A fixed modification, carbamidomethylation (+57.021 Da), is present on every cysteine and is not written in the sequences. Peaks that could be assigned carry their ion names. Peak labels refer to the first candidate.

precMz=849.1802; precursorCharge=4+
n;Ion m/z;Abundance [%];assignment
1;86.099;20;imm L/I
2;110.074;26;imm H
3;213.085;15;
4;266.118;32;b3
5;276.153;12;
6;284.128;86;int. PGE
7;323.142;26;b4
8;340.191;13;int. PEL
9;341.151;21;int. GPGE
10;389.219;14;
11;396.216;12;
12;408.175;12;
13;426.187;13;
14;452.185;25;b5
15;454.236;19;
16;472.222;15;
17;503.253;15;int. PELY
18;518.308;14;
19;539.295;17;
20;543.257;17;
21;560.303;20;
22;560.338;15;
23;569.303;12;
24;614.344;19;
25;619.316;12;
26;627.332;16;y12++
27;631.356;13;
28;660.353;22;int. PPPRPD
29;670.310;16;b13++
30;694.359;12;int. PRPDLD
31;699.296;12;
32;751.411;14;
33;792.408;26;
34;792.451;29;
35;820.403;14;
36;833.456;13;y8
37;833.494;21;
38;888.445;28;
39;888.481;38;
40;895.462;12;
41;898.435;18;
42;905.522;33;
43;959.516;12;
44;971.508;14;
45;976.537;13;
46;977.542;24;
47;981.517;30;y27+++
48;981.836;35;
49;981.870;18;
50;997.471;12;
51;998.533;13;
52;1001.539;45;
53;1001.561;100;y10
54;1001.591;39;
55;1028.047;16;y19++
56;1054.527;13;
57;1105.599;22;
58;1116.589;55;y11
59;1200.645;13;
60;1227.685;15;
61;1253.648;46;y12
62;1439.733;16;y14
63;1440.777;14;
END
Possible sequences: {"[Gln->pyro-Glu]-QGPGEPPPRPDLDPELYLSVHDPAGALQAAFR": "90%"}
Chemical formula: C153H229N41O47
Monoisotopic mass: 3392.6790 Da
Precursor error: +3.8 ppm
Intensity explained: 43%
Protein: Tapasin (TAPBP, O15533)
Taxon: Homo sapiens
Order not fixed by the main ion series: Q1-P3, P6-D13, P14-L18, S19-V20, P23-A24, G25-R32

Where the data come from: Derived from Homo sapiens. Deep one-shot shotgun proteome profiling of an adult human dermal fibroblast cell line using a two-meter monolithic silica C18 capillary column without prefractionation. Triplicate measurements were merged to build a customised protein database for a project on iPS cells. Proteins were proteolysed with trypsin. Measurements were performed with TripleTOF 5600 as the instrument.